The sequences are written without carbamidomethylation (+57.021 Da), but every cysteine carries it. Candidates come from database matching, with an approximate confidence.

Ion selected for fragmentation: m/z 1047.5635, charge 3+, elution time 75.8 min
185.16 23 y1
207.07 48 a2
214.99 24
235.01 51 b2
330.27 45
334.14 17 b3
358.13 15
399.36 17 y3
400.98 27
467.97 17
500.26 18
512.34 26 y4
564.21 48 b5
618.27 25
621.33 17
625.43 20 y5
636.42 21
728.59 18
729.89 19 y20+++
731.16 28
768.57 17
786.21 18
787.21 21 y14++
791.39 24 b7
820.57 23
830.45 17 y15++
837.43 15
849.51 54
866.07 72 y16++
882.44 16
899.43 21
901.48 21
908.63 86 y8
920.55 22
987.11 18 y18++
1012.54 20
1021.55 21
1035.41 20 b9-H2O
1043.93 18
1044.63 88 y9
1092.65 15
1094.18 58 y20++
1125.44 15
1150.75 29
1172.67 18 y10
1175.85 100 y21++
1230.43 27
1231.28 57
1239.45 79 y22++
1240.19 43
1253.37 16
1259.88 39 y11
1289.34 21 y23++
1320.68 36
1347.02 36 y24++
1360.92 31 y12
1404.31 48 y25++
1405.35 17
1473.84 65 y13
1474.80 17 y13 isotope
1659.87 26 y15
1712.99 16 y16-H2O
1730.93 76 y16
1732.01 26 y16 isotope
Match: YAVDDVQYVDEIASVLTSQK(+8)PSVLLTLR(+10) (confidence 99%)
Elemental formula: C128[13C]12H228N28[15N]6O46 | Error: -2.7 ppm | Bonds covered: 21 of 27 | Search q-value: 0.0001 | Protein match: Xaa-Pro dipeptidase (PEPD, P12955) | Position in protein: 121-148 | Residues whose order the peaks leave open: Y1-A2, V9-D10, E11-I12, P21-V23, T26-L27

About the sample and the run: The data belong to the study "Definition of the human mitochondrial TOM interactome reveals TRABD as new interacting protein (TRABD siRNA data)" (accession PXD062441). The analysed material came from Homo sapiens. Recorded for this sample: strain: HEK293 Flp-In T-REx; material: whole cell lysate; medium: SILAC DMEM high glucose with 10% dialyzed FBS; time: 72 h after siRNA transfection; silac mix: TRABD siRNA versus non-targeting siRNA. Digestion: trypsin. MS instrument: Orbitrap Ascend | fragmentation: HCD. The fragment scans are low resolution (about ±0.5 m/z).